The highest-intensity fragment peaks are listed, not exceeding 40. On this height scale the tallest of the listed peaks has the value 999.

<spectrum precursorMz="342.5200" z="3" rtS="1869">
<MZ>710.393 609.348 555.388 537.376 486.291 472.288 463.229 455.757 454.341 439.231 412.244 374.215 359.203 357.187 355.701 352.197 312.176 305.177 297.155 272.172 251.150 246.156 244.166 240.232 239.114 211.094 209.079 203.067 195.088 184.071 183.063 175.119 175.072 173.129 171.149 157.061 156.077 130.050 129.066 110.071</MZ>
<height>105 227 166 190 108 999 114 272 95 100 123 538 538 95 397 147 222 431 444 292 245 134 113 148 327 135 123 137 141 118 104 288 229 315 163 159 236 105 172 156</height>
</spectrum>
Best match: N(+0.98)SLTHISPR (0.75) or NSLTHISPR as its M+1 isotope (0.15)
Precursor neutral mass: 1024.538 Da
Peak labels (first sequence):
ion	m/z
H immonium	110.071
a2	175.072
y1	175.119
b2	203.067
internal TH	239.114
internal HI	251.150
y2	272.172
y5^2	305.177
internal LTH	352.197
y6^2	355.701
y3	359.203
y7^2	412.244
internal SLTH	439.231
y8^2	455.757
y4	472.288
y5	609.348
y6	710.393

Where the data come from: Sampled organism(s): Homo sapiens. Proteolytic enzyme: trypsin. These are HCD spectra.